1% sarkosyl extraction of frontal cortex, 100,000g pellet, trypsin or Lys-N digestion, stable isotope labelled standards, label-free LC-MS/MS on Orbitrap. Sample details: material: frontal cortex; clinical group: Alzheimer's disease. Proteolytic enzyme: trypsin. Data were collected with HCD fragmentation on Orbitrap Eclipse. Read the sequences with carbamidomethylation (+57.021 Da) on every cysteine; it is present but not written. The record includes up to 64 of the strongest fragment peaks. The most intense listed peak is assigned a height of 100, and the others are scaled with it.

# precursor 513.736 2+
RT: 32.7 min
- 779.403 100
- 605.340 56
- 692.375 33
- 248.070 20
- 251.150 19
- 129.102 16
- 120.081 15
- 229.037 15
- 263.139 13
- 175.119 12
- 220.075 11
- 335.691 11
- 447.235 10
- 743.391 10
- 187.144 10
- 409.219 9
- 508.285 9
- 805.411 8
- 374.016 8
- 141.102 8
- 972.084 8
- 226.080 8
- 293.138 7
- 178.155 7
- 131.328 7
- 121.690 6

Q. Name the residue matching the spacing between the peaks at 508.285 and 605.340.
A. Delta = 97.055; match: proline (P) (residue mass 97.053).

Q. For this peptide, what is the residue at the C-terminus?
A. Arginine (R)

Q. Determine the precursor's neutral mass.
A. A neutral mass of 1025.457 Da follows from (m/z − 1.00728) × 2.

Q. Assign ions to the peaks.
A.
y1+: 175.119
y3+: 409.219
y4+: 508.285
y5+: 605.340
y6+: 692.375
y7+: 779.403
b2+: 248.070
a2+: 220.075
imm. F: 120.081

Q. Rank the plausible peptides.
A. SCSSPVFSR
Confidence: 0.99
Next best: none

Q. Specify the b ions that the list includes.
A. b2.

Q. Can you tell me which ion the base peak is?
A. The annotation at m/z 779.403 is y7+, which stands for the last 7 residues (SSPVFSR), charge 1+.